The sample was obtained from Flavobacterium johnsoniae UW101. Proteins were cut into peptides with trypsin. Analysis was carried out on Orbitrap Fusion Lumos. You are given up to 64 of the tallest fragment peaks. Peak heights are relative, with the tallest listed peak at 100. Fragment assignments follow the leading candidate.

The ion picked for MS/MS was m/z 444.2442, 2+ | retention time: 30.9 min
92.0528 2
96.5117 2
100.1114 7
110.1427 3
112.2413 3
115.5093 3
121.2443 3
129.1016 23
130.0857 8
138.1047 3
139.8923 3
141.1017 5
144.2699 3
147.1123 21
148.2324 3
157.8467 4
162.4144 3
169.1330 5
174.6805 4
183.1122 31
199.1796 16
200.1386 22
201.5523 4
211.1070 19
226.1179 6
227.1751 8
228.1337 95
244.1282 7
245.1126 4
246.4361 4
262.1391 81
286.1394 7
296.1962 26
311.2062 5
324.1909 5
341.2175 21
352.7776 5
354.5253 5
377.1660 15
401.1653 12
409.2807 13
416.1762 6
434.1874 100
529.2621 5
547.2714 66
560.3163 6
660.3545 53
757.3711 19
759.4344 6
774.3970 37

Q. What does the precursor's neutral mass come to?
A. Taking the proton mass 1.00728 off the m/z and then multiplying by 2 gives 886.474 Da.

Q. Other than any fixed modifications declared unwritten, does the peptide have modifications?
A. The answer is no.

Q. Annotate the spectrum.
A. 434.19 = y4 | 228.13 = b2 | 262.14 = y2 | 547.27 = y5 | 660.35 = y6 | 774.40 = y7 | 129.10 = y1-18 | 200.14 = a2 | 341.22 = b3 | 147.11 = y1 | 757.37 = y7-17 | 211.11 = b2-17 | 199.18 = internal LI-28 | 377.17 = y3 | 401.17 = internal IGDD | 130.09 = y1-17 | 227.18 = internal LI | 286.14 = internal IGD | 244.13 = y2-18 | 416.18 = y4-18 | 529.26 = y5-18 | 324.19 = b3-17 | 245.11 = y2-17

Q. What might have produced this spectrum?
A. INLIGDDK - almost certain, 99%

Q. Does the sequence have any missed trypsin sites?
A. No, none.

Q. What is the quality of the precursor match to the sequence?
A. m/z (calc) = 444.2453; error = -2.4 ppm.